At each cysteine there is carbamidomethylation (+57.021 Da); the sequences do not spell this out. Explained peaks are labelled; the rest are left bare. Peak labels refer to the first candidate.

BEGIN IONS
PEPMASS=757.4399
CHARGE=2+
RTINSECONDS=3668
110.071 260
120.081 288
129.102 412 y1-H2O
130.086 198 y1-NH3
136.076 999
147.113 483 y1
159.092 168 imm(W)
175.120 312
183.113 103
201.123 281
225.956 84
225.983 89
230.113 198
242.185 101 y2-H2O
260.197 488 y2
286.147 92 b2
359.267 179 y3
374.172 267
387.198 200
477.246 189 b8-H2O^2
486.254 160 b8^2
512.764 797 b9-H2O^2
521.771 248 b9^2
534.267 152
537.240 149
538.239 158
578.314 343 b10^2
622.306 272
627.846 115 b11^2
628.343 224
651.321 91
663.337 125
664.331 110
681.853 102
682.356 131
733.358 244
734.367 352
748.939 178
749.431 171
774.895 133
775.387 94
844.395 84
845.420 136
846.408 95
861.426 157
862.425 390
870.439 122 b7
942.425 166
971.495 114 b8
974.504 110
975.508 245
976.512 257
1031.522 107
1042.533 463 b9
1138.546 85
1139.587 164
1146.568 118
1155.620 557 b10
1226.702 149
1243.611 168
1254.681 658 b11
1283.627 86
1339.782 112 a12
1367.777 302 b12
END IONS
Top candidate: REPSTWLTALVLK, 99%
Chemical formula: C70H116N18O19 | Monoisotopic mass: 1512.8664 Da | Share of listed intensity explained: 43% | Bond coverage: 7 of 12 | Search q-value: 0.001 | Neutral mass: 1512.865 Da | Residues the ladder does not order: R1-E2, P3-L7

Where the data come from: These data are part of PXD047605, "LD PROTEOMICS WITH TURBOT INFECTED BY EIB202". Taxon: Scophthalmus maximus. Experimental condition: material: liver lipid droplets; time: 48 hours post-injection; treatment: PBS injection (control). Protease used: trypsin. Instrument: Q Exactive HF (fragmentation by HCD).